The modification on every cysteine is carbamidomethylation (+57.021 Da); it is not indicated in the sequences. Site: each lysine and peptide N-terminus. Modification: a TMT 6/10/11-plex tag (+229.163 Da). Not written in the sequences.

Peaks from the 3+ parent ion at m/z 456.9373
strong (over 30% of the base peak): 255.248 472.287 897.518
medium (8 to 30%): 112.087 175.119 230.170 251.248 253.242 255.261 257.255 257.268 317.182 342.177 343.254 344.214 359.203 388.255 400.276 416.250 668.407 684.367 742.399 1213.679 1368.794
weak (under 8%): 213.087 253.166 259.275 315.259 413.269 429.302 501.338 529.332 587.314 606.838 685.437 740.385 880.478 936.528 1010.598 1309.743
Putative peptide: WIRPDLPSR (confidence 0.99)
PTMs: only the fixed ones; Molecular formula: C60[13C]4H102N17[15N]O15; Monoisotopic mass: 1367.7877 Da; Share of listed intensity explained: 58%; Cleavages seen: 7 of 8; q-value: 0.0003; From protein: Cystathionine beta-synthase (A0A3Q2D3F5); Residues: 67-75; Species: Cyprinodon variegatus; Order taken from the database: P7-S8
Explained peaks: 112.087 (immonium R-17) | 175.119 (y1) | 213.087 (PD internal) | 230.170 (whole tag) | 342.177 (y3-17) | 359.203 (y3) | 388.255 (a1) | 416.250 (b1) | 472.287 (y4) | 501.338 (a2) | 529.332 (b2) | 587.314 (y5) | 668.407 (b3-17) | 684.367 (y6) | 685.437 (b3) | 897.518 (b5) | 936.528 (y8-17) | 1010.598 (b6) | 1368.794 (parent)

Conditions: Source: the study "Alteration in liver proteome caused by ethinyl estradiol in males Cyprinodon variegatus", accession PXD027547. Sample from Cyprinodon variegatus. Sample conditions: run type: fraction series; material: liver; sex: male; TMT mix: 5 ethinyl estradiol 100 ng/L pools and 5 solvent control (DMSO) pools; time: 7 days exposure. Peptides were generated by digestion with trypsin. Data acquired on LTQ Orbitrap Elite.